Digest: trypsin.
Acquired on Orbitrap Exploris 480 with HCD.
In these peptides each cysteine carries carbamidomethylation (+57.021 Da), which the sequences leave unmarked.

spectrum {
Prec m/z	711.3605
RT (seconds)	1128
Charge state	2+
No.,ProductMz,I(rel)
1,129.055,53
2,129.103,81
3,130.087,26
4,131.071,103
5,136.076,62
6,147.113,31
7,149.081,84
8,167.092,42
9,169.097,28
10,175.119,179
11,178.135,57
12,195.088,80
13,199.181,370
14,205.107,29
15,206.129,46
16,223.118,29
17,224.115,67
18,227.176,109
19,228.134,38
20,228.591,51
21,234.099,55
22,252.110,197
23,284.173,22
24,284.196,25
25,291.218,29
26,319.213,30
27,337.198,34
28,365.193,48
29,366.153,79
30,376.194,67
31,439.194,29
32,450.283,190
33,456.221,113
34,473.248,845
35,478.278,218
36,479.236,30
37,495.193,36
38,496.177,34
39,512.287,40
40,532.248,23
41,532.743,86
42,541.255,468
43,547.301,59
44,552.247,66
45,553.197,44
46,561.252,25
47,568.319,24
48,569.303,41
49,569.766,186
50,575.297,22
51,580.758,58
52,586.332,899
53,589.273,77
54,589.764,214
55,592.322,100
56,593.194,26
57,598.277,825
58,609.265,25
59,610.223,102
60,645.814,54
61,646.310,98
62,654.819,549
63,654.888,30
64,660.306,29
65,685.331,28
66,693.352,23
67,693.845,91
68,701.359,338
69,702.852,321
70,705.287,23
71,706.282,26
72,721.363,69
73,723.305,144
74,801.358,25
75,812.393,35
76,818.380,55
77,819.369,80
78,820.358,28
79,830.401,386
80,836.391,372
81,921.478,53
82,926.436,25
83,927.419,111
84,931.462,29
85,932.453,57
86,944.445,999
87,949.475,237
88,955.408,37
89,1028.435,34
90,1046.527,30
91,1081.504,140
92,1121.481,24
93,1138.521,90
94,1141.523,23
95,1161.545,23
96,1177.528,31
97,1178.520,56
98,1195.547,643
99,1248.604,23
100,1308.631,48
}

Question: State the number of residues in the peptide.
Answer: Residues: 13.

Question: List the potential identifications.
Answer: LLGGHNEDLPSNR [firm, 99%]

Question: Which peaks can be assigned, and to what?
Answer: 175.119 -> y1, 376.194 -> y3, 473.248 -> y4, 586.332 -> y5, 701.359 -> y6, 830.401 -> y7, 944.445 -> y8, 1081.504 -> y9, 541.255 -> y9++, 1138.521 -> y10, 569.766 -> y10++, 1195.547 -> y11, 598.277 -> y11++, 1308.631 -> y12, 654.819 -> y12++, 227.176 -> b2, 284.196 -> b3, 478.278 -> b5, 592.322 -> b6, 721.363 -> b7, 836.391 -> b8, 949.475 -> b9, 1046.527 -> b10, 456.221 -> y4-NH3, 568.319 -> y5-H2O, 569.303 -> y5-NH3, 812.393 -> y7-H2O, 926.436 -> y8-H2O, 927.419 -> y8-NH3, 532.248 -> y9-H2O++, 532.743 -> y9-NH3++, 561.252 -> y10-NH3++, 1177.528 -> y11-H2O, 1178.520 -> y11-NH3, 589.273 -> y11-H2O++, 589.764 -> y11-NH3++, 645.814 -> y12-H2O++, 646.310 -> y12-NH3++, 575.297 -> b6-NH3, 818.380 -> b8-H2O, 819.369 -> b8-NH3, 931.462 -> b9-H2O, 932.453 -> b9-NH3, 199.181 -> a2, 450.283 -> a5, 921.478 -> a9, 702.852 -> p-NH3++, 167.092 -> int(GH-CO), 195.088 -> int(GH), 224.115 -> int(HN-CO), 228.134 -> int(LGG), 252.110 -> int(HN), 365.193 -> int(LGGH), 366.153 -> int(GGHN), 496.177 -> int(HNED)

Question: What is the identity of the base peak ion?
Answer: That's y8 at m/z 944.445, in other words the last 8 residues (NEDLPSNR), charge 1+.

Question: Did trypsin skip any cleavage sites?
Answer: The peptide contains none.

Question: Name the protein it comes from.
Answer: BUD13 homolog (BUD13, Q9BRD0), residues 105 to 117.

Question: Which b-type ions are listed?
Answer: b2, b3, b5, b6, b7, b8, b9 and b10.